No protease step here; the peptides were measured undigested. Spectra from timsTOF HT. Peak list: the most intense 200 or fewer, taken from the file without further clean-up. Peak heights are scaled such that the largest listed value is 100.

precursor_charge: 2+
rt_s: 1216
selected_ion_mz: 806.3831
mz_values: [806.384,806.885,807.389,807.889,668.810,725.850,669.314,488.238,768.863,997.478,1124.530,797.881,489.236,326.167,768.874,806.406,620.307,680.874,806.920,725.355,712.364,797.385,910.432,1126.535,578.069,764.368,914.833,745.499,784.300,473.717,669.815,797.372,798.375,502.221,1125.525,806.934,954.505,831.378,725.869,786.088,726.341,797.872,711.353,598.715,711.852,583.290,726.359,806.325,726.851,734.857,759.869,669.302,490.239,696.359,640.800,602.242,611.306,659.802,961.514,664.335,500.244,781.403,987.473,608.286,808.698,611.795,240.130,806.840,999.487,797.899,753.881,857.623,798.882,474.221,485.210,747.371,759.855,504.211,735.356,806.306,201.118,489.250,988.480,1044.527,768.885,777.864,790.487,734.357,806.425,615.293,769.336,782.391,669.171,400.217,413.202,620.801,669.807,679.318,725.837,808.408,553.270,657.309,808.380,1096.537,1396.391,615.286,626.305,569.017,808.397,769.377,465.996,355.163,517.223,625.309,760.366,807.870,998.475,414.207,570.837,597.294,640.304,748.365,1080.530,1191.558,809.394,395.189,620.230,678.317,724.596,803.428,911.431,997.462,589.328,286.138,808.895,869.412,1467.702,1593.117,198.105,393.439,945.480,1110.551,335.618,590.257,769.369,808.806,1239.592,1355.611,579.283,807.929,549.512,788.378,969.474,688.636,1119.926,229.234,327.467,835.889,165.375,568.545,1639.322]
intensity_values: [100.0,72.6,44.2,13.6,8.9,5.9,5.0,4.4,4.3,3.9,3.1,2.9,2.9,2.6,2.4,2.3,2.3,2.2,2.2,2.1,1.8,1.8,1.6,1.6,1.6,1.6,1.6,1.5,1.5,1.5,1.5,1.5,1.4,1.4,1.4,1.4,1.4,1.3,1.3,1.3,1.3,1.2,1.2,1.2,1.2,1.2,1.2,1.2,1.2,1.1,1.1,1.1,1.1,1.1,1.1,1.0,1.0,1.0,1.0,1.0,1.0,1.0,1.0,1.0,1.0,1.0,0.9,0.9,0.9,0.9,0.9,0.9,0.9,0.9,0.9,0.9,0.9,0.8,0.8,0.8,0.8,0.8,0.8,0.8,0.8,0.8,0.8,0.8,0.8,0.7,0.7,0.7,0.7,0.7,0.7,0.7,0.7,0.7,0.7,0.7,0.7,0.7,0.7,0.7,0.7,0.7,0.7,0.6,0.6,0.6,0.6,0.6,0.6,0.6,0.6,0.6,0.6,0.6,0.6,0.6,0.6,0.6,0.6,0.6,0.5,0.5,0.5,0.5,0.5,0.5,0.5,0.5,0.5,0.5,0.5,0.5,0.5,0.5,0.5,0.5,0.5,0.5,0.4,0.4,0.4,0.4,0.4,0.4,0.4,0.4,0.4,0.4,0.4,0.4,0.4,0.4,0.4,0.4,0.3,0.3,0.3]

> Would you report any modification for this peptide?
Negative.

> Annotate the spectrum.
| m/z | ion |
|---|---|
| 488.238 | y5 |
| 781.403 | y7 |
| 910.432 | y8 |
| 997.462 | y9 |
| 1110.551 | y10 |
| 1239.592 | y11 |
| 620.307 | y11²⁺ |
| 1467.702 | y13 |
| 734.357 | y13²⁺ |
| 777.864 | y14²⁺ |
| 502.221 | b5 |
| 615.293 | b6 |
| 831.378 | b8 |
| 987.473 | b9 |
| 1124.530 | b10 |
| 611.306 | b11²⁺ |
| 668.810 | b12²⁺ |
| 725.355 | b13²⁺ |
| 768.863 | b14²⁺ |
| 764.368 | y7-NH3 |
| 611.795 | y11-NH3²⁺ |
| 669.302 | y12-NH3²⁺ |
| 725.850 | y13-NH3²⁺ |
| 240.130 | b3-H2O |
| 355.163 | b4-H2O |
| 597.294 | b6-H2O |
| 969.474 | b9-H2O |
| 659.802 | b12-H2O²⁺ |
| 759.869 | b14-H2O²⁺ |
| 474.221 | a5 |
| 1096.537 | a10 |
| 797.385 | parent-H2O²⁺ |
| 797.881 | parent-NH3²⁺ |
| 806.384 | parent²⁺ |
| 413.202 | internal PDLS |
| 669.314 | b12²⁺ 13C |
| 669.807 | y12-NH3²⁺ 13C |
| 669.815 | b12²⁺ 13C2 |
| 734.857 | y13²⁺ 13C |
| 735.356 | y13²⁺ 13C2 |
| 760.366 | b14-H2O²⁺ 13C |
| 911.431 | y8 13C |
| 988.480 | b9 13C |
| 998.475 | y9 13C |
| 1125.525 | b10 13C |
| 1126.535 | b10 13C2 |

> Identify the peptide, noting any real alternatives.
{"GSLDELSERHPDLSG": 0.99}

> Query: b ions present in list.
b5, b6, b8, b9, b10, b11, b12, b13 and b14.

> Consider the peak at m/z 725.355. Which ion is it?
m/z 725.355 corresponds to b13²⁺, i.e. the first 13 residues (GSLDELSERHPDL), charge 2+.